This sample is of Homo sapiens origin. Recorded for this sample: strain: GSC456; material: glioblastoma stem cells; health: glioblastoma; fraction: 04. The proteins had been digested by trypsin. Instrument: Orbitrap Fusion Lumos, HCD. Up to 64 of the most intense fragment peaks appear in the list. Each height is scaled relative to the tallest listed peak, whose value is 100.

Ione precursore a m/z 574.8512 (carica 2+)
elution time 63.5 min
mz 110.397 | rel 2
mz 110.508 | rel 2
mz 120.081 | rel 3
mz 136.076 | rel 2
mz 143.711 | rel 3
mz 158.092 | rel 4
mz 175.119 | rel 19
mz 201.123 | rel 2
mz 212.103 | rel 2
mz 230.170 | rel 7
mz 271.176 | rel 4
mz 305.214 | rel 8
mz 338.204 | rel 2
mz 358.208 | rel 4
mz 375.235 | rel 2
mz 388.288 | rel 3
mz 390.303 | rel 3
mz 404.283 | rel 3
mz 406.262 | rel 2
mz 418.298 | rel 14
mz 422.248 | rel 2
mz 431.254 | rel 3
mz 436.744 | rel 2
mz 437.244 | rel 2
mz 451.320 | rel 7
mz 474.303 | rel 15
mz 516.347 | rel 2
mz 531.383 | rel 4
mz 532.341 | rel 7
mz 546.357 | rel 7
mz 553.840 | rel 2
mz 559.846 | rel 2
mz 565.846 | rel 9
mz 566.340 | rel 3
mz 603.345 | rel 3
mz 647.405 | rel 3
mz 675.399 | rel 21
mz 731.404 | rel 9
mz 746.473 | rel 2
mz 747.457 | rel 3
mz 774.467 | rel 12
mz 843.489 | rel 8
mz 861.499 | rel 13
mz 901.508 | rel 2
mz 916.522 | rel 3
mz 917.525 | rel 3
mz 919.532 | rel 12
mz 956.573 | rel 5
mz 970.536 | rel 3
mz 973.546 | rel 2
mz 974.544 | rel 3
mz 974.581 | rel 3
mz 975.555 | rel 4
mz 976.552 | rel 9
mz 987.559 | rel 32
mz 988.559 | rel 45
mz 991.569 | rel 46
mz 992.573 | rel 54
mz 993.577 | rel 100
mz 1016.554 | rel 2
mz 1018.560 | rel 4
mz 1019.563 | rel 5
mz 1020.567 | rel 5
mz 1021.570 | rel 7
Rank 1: [TMTpro]-LQEVSLR (high)
PTMs: a TMTpro tag on the N-terminus
Theoretical neutral mass: 1147.6886 Da
Precursor mass error: -0.6 ppm
Bond coverage: 6 of 6
Precursor neutral mass: 1147.688 Da
Residues whose order the peaks leave open: none
Peak annotations:
  175.119 y1
  375.235 y3
  474.303 y4
  603.345 y5
  731.404 y6
  418.298 b1
  546.357 b2
  675.399 b3
  774.467 b4
  861.499 b5
  974.581 b6
  158.092 y1-NH3
  271.176 y2-NH3
  358.208 y3-NH3
  843.489 b5-H2O
  956.573 b6-H2O
  390.303 a1
  647.405 a3
  746.473 a4
  565.846 prec-H2O++
  566.340 prec-NH3++
  305.214 cleaved tag